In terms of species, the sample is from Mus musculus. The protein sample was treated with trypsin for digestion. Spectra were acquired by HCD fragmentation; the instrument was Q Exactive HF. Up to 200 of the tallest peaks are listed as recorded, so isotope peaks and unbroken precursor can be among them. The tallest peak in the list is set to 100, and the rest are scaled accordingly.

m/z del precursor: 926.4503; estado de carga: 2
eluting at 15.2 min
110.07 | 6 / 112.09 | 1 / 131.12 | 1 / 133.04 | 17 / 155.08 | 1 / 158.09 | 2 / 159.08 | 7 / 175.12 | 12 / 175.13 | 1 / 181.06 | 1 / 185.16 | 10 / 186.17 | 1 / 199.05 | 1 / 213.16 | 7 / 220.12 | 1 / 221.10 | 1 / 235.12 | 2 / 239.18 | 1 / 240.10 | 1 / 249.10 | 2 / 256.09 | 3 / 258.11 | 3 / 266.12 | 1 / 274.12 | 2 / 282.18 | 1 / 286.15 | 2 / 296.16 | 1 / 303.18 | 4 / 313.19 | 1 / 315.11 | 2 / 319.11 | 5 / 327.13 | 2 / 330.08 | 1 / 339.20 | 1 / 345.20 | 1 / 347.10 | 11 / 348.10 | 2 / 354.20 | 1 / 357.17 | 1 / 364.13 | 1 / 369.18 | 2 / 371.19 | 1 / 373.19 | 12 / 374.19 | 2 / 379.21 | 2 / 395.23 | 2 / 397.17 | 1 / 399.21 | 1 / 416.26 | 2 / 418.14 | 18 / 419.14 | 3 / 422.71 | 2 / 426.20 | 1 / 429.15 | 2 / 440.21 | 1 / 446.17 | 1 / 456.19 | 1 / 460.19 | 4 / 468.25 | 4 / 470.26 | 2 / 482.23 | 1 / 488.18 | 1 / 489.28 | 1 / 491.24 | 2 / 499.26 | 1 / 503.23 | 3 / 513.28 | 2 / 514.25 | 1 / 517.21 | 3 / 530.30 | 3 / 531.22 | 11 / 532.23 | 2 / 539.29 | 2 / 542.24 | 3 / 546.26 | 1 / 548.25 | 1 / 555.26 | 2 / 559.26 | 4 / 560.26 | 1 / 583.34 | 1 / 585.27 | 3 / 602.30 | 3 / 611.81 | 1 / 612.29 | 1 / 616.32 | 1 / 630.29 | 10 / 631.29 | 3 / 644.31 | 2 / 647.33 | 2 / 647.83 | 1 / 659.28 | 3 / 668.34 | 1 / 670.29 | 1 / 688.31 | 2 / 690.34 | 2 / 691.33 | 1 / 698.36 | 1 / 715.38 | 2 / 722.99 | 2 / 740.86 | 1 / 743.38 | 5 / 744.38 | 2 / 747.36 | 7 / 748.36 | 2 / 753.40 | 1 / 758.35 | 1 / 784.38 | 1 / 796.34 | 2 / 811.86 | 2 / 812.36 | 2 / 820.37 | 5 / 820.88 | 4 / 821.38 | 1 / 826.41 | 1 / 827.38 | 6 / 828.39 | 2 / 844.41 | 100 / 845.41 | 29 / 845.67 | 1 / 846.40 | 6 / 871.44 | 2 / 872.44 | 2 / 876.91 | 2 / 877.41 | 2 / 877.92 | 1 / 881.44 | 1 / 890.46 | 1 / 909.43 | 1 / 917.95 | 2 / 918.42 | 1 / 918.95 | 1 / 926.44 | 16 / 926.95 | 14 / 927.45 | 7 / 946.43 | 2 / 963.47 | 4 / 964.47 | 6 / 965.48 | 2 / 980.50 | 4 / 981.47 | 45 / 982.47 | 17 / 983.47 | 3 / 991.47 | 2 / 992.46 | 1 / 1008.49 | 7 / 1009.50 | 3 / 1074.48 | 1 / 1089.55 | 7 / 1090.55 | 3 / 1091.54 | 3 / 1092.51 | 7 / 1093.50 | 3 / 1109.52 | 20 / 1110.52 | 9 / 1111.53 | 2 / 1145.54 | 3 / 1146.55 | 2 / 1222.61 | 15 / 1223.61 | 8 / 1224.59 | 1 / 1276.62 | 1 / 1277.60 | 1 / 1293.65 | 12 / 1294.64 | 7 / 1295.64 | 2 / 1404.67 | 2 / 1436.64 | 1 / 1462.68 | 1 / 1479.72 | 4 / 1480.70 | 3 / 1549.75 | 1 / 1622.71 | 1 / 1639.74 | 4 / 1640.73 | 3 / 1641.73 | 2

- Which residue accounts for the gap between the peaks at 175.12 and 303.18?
  The gap amounts to 128.06; the matching residue is glutamine (Q) at residue mass 128.06.

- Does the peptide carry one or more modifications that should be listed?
  Yes, namely carbamidomethylation on C3, carbamidomethylation on E4 and carbamidomethylation on C11.

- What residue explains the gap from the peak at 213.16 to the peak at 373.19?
  Subtraction gives 160.03, which matches the residue mass of cysteine (C) with carbamidomethylation (160.03).

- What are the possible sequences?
  VLC[Carbamidomethyl]E[Carbamidomethyl]ALQHPGC[Carbamidomethyl]NIQR
Confidence: highly likely
Not ruled out: none

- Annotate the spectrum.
  110.07 imm(H) | 112.09 imm(R-NH3) | 133.04 imm(C(cam)) | 155.08 internal-PG | 158.09 y_1-NH3 | 175.12 y_1 | 185.16 a_2 | 186.17 a_2 isotope | 213.16 b_2 | 235.12 internal-HP | 240.10 internal-E[Carbamidomethyl]A-H2O | 258.11 internal-E[Carbamidomethyl]A | 266.12 internal-QH | 274.12 internal-LC[Carbamidomethyl] | 286.15 y_2-NH3 | 303.18 y_2 | 313.19 internal-ALQ | 315.11 internal-PGC[Carbamidomethyl] | 319.11 internal-C[Carbamidomethyl]E[Carbamidomethyl]-CO | 345.20 a_3 | 347.10 internal-C[Carbamidomethyl]E[Carbamidomethyl] | 348.10 internal-C[Carbamidomethyl]E[Carbamidomethyl] isotope | 371.19 internal-E[Carbamidomethyl]AL | 373.19 b_3 | 374.19 b_3 isotope | 379.21 internal-LQH | 416.26 y_3 | 418.14 internal-C[Carbamidomethyl]E[Carbamidomethyl]A | 419.14 internal-C[Carbamidomethyl]E[Carbamidomethyl]A isotope | 422.71 y_7(2+) | 429.15 internal-PGC[Carbamidomethyl]N | 460.19 internal-LC[Carbamidomethyl]E[Carbamidomethyl] | 491.24 y_8(2+) | 513.28 y_4-NH3 | 530.30 y_4 | 531.22 internal-LC[Carbamidomethyl]E[Carbamidomethyl]A | 532.23 internal-LC[Carbamidomethyl]E[Carbamidomethyl]A isotope | 542.24 internal-PGC[Carbamidomethyl]NI | 555.26 y_9(2+) | 559.26 b_4 | 602.30 a_5 | 611.81 y_10(2+) | 630.29 b_5 | 631.29 b_5 isotope | 647.33 y_11(2+) | 647.83 y_11(2+) isotope | 670.29 internal-PGC[Carbamidomethyl]NIQ | 690.34 y_5 | 715.38 a_6 | 743.38 b_6 | 744.38 b_6 isotope | 747.36 y_6 | 748.36 y_6 isotope | 811.86 y_13-NH3(2+) | 812.36 y_13-NH3(2+) isotope | 820.37 y_13(2+) | 820.88 y_13(2+) isotope | 821.38 y_13(2+) 2nd isotope | 827.38 y_7-NH3 | 828.39 y_7-NH3 isotope | 844.41 y_7 | 845.41 y_7 isotope | 871.44 b_7 | 872.44 b_7 isotope | 876.91 y_14(2+) | 877.41 y_14(2+) isotope | 877.92 y_14(2+) 2nd isotope | 980.50 a_8 | 981.47 y_8 | 982.47 y_8 isotope | 983.47 y_8 2nd isotope | 991.47 b_8-NH3 | 1008.49 b_8 | 1009.50 b_8 isotope | 1092.51 y_9-NH3 | 1109.52 y_9 | 1110.52 y_9 isotope | 1111.53 y_9 2nd isotope | 1145.54 b_10-NH3 | 1146.55 b_10-NH3 isotope | 1222.61 y_10 | 1223.61 y_10 isotope | 1276.62 y_11-NH3 | 1293.65 y_11 | 1294.64 y_11 isotope | 1295.64 y_11 2nd isotope | 1436.64 b_12 | 1462.68 y_12-NH3 | 1479.72 y_12 | 1622.71 y_13-NH3 | 1639.74 y_13

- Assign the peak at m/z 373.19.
  The peak at m/z 373.19 is b_3: the first 3 residues (VLC), charge 1+.